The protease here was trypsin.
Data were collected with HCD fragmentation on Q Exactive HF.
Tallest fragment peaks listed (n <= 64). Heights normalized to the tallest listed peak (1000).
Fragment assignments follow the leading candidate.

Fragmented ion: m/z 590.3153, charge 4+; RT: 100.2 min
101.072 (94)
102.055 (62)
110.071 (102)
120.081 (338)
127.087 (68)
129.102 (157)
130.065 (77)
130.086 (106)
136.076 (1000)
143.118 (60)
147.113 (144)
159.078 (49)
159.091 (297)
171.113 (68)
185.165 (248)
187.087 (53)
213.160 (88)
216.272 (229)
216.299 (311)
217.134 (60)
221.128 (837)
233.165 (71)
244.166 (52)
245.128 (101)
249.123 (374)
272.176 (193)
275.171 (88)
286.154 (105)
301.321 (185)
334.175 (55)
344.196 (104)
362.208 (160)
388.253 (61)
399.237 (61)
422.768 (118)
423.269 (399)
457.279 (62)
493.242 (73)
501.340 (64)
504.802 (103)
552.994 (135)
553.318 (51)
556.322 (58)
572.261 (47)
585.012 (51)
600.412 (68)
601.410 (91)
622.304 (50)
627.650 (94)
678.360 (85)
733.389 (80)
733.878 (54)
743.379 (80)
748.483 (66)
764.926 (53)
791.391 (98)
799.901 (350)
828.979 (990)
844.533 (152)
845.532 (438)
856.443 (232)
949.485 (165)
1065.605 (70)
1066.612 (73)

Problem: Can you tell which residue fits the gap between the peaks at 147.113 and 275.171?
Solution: The separation is 128.058, consistent with glutamine (Q) at residue mass 128.059.

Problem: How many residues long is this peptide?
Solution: Peptide length = 19 residues.

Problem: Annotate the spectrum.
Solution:
y1 +K 147.113
y2 +Q 275.171
y4 +SM 493.242
y9^2 556.322
y11^2 +ED 678.360
y13^2 +NE 799.901
y14^2 +I 856.443
y15^2 +W 949.485
b2 +TF 249.123
b3 +L 362.208
y1-H2O 129.102
y1-NH3 130.086
y12-H2O^2 733.878
y13-NH3^2 791.391
b3-H2O 344.196
a2 221.128
int(LVW) 399.237
Imm-Q 101.072
Imm-E 102.055
Imm-H 110.071
Imm-F 120.081
Imm-W 159.091

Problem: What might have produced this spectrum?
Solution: TFLVWINEEDHLRVISMQK
Estimated confidence: 90%
Another precursor seems to contribute: LGYPFVIIAGK [z=2] - b2 171.113, b3 334.175, y4 388.253, y5 501.340, y8 844.533